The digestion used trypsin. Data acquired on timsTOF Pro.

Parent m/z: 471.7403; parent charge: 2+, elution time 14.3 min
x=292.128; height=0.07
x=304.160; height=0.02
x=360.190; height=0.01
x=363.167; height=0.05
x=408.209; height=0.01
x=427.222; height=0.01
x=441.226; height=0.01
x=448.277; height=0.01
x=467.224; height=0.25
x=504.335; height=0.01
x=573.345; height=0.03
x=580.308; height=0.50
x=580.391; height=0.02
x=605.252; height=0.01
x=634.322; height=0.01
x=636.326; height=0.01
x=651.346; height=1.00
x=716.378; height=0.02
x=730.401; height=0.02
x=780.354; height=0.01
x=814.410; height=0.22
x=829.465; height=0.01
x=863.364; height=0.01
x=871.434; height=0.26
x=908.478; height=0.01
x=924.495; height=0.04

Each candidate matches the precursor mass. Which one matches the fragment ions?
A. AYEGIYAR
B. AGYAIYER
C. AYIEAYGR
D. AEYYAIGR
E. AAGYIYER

Best fit: B
b and y ions matched to peaks: 1 for A, 8 for B, 1 for C, 1 for D and 5 for E.

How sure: 0.99
Fragment annotation:
- 292.128: b3
- 304.160: y2
- 363.167: b4
- 467.224: y3
- 580.308: y4
- 634.322: y5-NH3
- 651.346: y5
- 814.410: y6
- 871.434: y7